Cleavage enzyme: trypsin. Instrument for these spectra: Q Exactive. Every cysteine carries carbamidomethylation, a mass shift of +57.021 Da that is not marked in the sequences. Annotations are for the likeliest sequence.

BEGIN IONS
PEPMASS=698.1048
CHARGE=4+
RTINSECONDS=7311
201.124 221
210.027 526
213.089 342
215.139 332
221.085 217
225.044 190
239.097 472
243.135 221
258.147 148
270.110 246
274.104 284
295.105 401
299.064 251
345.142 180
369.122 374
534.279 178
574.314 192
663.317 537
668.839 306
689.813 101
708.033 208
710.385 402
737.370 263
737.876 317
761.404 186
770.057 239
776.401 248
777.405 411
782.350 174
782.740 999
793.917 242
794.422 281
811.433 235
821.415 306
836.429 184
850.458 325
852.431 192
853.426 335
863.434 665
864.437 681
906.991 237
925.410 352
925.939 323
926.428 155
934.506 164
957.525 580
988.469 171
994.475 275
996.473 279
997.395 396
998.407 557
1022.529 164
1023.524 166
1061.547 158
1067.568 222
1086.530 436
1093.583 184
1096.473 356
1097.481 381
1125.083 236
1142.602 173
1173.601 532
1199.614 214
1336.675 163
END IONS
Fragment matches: 258.147 b3; 270.110 int(PDG); 274.104 int(SAD); 345.142 int(ASAD); 668.839 y12++; 710.385 y6; 737.370 y13++; 737.876 y13++ isotope; 782.740 y21+++; 793.917 y14++; 794.422 y14++ isotope; 811.433 y7; 850.458 y15++; 852.431 b16++; 906.991 y16++; 957.525 y17++; 1022.529 y10-CH4SO; 1023.524 y10-CH4SO isotope; 1067.568 y19++; 1086.530 y10; 1125.083 y20++; 1173.601 y21++; 1199.614 y11; 1336.675 y12
Assignment: VASADPDGYTLLLHHIGM(+15.99)ATSATLYR
Posterior probability: 99%
Elemental formula: C123H193N33O39S
Error: +1.7 ppm
Explained intensity: 38%
Bonds covered: 14 of 25
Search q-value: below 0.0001
Precursor neutral mass: 2788.390 Da
Order taken from the database: V1-S3, A4-D5, G8-Y9, G17-A19, S21-R26